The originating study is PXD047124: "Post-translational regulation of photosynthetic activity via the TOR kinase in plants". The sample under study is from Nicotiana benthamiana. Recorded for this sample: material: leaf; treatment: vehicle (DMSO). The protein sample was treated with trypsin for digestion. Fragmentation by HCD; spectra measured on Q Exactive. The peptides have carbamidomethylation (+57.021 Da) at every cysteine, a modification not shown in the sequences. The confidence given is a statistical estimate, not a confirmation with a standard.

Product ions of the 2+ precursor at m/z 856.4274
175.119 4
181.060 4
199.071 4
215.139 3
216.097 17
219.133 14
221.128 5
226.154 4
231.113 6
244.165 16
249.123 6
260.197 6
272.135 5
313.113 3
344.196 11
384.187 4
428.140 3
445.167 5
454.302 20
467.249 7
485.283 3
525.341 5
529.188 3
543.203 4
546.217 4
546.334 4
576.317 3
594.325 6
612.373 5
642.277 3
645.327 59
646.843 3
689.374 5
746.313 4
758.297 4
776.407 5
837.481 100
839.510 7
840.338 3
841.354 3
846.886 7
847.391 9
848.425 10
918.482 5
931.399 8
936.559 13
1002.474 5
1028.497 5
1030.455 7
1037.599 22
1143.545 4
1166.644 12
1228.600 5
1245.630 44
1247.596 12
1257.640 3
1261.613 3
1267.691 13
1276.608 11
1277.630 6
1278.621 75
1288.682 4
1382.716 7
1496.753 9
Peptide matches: {"SQNDTETVPQSAPLPK": 0.99}
PTMs: none
Monoisotopic mass: 1710.8424 Da
Error: -1.3 ppm
Explained intensity: 41%
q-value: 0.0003
Fragment annotation: b2-NH3+ = 199.071, b2+ = 216.097, y2-H2O+ = 226.154, y2+ = 244.165, b3-NH3+ = 313.113, internal PQSA = 384.187, b4-NH3+ = 428.140, b4+ = 445.167, y4+ = 454.302, y5+ = 525.341, b5-NH3+ = 529.188, b5+ = 546.217, internal PQSAPL = 594.325, y6+ = 612.373, b7-H2O+ = 758.297, y8+ = 837.481, y9+ = 936.559, y10+ = 1037.599, y11+ = 1166.644, y12+ = 1267.691, y13+ = 1382.716, y14+ = 1496.753